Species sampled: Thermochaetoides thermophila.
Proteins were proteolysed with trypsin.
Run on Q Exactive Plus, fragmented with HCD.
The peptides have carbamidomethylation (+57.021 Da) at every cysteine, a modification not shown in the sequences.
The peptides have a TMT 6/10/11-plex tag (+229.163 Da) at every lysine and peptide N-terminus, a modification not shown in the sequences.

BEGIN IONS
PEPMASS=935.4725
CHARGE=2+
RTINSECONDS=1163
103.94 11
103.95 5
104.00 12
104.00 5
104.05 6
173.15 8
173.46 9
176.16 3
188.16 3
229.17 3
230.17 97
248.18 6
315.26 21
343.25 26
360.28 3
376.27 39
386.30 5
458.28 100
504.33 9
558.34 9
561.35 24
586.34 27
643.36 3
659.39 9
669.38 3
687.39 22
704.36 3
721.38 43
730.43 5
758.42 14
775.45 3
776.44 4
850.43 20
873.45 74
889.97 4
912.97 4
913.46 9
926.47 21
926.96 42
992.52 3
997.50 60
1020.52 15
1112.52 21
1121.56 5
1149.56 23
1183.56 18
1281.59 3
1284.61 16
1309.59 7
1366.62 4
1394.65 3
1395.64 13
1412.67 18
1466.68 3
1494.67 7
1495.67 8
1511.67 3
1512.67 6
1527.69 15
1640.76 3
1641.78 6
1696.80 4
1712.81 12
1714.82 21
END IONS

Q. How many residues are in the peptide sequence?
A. 12 amino acid residues.

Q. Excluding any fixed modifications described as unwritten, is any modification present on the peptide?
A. No reportable modification.

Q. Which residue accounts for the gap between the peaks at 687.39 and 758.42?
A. The distance between the peaks is 71.03, which fits the residue mass of alanine (A), 71.04.

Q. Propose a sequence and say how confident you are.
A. LDQTADFECGQK [very strong]

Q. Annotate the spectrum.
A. 230.17 = tag ion; 315.26 = a1; 343.25 = b1; 376.27 = y1; 458.28 = b2; 504.33 = y2; 558.34 = a3; 561.35 = y3; 586.34 = b3; 659.39 = a4; 669.38 = b4-H2O; 687.39 = b4; 704.36 = y4-NH3; 721.38 = y4; 730.43 = a5; 758.42 = b5; 850.43 = y5; 873.45 = b6; 926.47 = prec-H2O 2+; 926.96 = prec-NH3 2+; 992.52 = a7; 997.50 = y6; 1020.52 = b7; 1112.52 = y7; 1121.56 = a8; 1149.56 = b8; 1183.56 = y8; 1281.59 = a9; 1284.61 = y9; 1309.59 = b9; 1366.62 = b10; 1394.65 = y10-H2O; 1395.64 = y10-NH3; 1412.67 = y10; 1466.68 = a11; 1494.67 = b11; 1495.67 = b11 13C; 1527.69 = y11